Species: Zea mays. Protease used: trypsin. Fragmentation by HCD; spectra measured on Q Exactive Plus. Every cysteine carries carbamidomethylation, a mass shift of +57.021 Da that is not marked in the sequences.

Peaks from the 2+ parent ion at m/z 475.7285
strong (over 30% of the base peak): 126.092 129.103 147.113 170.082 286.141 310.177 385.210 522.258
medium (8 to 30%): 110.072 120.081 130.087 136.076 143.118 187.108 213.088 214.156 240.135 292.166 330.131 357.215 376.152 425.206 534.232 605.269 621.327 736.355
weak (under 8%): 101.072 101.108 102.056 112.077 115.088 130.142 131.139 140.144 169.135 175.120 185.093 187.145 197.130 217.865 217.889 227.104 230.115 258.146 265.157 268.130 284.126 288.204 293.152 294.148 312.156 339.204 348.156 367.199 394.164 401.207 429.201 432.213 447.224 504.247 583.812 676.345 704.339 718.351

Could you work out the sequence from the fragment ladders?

For the precursor at m/z 475.7285 in charge state 2+, the neutral mass is 949.442 Da.

The y ladder begins at 19.018 (water plus a proton) and is read from the C-terminus:
y1 147.113: +128.095 = K
y2 310.177: +163.064 = Y
y3 425.206: +115.029 = D
y4 522.258: +97.052 = P
y5 621.327: +99.069 = V
y6 736.355: +115.028 = D
The gap from the last y ion to the whole peptide (MH+) is 214.09, which corresponds to maybe D + V; order not shown

In the b series, reading runs from the N-terminus and begins at a proton (1.007):
b? 330.131: +329.124 = a stretch of undetermined residues
b? 429.201: +99.070 = V

What the steps support is (214.09 Da)DVPDYK; they leave the rest open.

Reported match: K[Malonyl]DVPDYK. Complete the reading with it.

K[Malonyl] accounts for the 214.09 gap (calc. 214.095).
Peptide mass: 949.439 Da (calculated).

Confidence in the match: confident, 99%
Fragment ions: y2+ = 310.177, y4+ = 522.258, y1-H2O+ = 129.103, y1+ = 147.113, b2+ = 330.131, PD internal = 213.088, y1-NH3+ = 130.087, immonium Y = 136.076, y5+ = 621.327, y6+ = 736.355, PDY internal = 376.152, y2-H2O+ = 292.166, a1+ = 187.108, y3+ = 425.206, y4-H2O+ = 504.247, DVP internal = 312.156, a3+ = 401.207, b3+ = 429.201, PD-CO internal = 185.093, y2-NH3+ = 293.152, immonium K = 101.108, b6-NH3++ = 394.164, VP-CO internal = 169.135, VP internal = 197.130